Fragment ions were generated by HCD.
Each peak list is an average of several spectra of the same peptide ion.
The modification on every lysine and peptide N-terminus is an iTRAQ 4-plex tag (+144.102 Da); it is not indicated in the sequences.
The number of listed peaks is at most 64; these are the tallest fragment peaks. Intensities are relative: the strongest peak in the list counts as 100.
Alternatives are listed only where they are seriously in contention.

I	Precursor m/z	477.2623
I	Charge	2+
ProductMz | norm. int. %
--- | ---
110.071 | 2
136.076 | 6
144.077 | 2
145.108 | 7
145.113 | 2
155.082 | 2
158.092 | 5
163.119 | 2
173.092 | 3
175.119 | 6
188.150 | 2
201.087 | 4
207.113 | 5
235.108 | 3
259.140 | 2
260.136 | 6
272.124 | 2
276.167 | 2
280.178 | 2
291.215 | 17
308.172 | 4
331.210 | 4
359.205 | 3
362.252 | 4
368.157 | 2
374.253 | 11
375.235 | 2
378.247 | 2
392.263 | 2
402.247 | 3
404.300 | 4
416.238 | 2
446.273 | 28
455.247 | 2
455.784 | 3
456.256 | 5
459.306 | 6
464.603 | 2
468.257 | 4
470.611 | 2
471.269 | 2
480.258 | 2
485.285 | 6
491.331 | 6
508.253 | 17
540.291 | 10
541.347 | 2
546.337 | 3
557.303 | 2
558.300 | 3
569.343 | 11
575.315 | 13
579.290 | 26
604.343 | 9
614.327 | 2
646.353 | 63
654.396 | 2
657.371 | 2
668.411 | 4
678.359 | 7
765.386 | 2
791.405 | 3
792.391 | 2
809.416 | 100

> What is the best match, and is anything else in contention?
1. YAEAVTR (0.99)

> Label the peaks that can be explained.
- 136.08: Imm-Y
- 145.11: whole tag
- 158.09: y1-NH3
- 173.09: internal AE-CO
- 175.12: y1
- 201.09: internal AE
- 259.14: y2-NH3
- 272.12: internal AEA
- 276.17: y2
- 280.18: a1
- 308.17: b1
- 375.24: y3
- 446.27: y4
- 468.26: precursor-H2O 2+
- 480.26: a3
- 508.25: b3
- 557.30: y5-H2O
- 575.32: y5
- 579.29: b4
- 646.35: y6
- 678.36: b5

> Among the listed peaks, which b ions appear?
b1, b3, b4 and b5.

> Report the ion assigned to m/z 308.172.
The peak at m/z 308.172 is b1: the first residue (Y), charge 1+.

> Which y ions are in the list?
y1, y2, y3, y4, y5 and y6.